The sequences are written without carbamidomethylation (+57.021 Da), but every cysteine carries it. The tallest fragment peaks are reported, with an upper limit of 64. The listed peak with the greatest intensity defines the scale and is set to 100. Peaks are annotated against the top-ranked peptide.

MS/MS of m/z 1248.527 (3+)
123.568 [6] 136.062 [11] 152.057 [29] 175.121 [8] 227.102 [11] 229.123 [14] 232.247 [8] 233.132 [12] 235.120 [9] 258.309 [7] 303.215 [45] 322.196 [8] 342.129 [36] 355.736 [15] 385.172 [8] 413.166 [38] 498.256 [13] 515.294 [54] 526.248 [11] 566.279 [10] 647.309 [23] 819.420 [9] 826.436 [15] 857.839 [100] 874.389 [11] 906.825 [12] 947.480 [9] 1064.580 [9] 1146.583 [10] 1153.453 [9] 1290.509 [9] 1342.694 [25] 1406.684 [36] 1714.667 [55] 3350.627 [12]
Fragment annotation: y1 +R (175.121), y2 +K (303.215), y4 +PD (515.294), y7 +EDD (874.389), y11 (1290.509), y15++ (906.825), b5 (566.279), b8 +PGV (819.420), b9 +Q (947.480), b12++ +M[Oxidation]QA (647.309), b13 +I (1406.684), y15-H3PO4 (1714.667), y15-H3PO4++ (857.839), b13-CH4SO (1342.694), a2 (233.132), internal PE (227.102), internal PH (235.120), internal PED (342.129), internal PEDA (413.166), internal PEDAI (526.248)
Plausible peptides: {"M[Oxidation]LPHAPGVQM[Oxidation]QAIPEDAIPEES[Phospho]GDEDEDDPDKR": 0.90}
Matched intensity: 75% | Backbone bonds with an ion: 11 of 32 | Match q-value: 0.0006 | Taxon: Homo sapiens | Measured neutral mass: 3742.559 Da | Order not shown by the fragments: M1-A5, P6-V8, M10-A12, P14-I18, P19-S22, G23-D26, E27-D29, P30-D31

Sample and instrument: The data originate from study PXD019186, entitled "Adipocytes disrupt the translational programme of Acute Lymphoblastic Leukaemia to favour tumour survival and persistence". The sample comes from Homo sapiens. Recorded for this sample: strain: Nalm-6; material: leukaemia cells isolated from co-culture; health: acute lymphoblastic leukaemia; medium: RPMI 1640 with 10% FBS; extract: phosphopeptides (TiO2 enrichment). Cleaved with trypsin. Acquisition was done on Q Exactive.